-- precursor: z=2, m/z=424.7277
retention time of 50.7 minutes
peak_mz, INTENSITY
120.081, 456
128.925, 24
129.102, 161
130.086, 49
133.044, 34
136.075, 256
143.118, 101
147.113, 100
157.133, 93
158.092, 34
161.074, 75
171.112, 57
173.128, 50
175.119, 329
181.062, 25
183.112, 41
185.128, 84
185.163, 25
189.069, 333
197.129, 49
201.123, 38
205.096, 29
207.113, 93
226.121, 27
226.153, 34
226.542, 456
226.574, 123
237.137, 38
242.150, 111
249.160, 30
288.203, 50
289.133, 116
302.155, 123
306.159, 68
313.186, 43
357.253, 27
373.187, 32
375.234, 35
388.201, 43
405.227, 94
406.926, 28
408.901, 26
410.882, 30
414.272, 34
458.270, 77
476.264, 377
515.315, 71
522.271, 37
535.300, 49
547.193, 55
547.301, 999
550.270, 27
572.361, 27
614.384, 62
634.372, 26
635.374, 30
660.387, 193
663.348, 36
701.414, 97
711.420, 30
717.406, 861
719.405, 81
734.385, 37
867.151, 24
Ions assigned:
m/z 175.12: y1 +R
m/z 306.16: y2 +M
m/z 405.23: y3 +V
m/z 476.26: y4 +A
m/z 547.30: y5 +A
m/z 660.39: y6 +I
m/z 717.41: y7 +G
m/z 189.07: b2 +MG
m/z 302.16: b3 +I
m/z 373.19: b4 +A
m/z 158.09: y1-NH3
m/z 289.13: y2-NH3
m/z 388.20: y3-NH3
m/z 161.07: a2
m/z 143.12: int GI-CO
m/z 157.13: int IA-CO
m/z 171.11: int GI
m/z 185.13: int IA
m/z 242.15: int GIA
m/z 313.19: int GIAA
Peptide candidates: {"MGIAAVMR": "99%"}
Modifications: none; Calculated monoisotopic mass: 847.4408 Da; Precursor error: +0.0 ppm; Matched intensity: 57%; Bonds covered: 7 of 7; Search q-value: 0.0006; Source protein: Amidohydrolase (CBS1_09760, A0ABX5QU55); Position in protein: 170-177; Order not fixed by the main ion series: none

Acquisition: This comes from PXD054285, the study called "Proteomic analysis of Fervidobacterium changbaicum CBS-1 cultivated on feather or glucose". The material is from Fervidobacterium changbaicum. Sample conditions: strain: CBS-1; genome: CP026721. The digesting enzyme was trypsin. Mass spectrometer used: Orbitrap Exploris 480.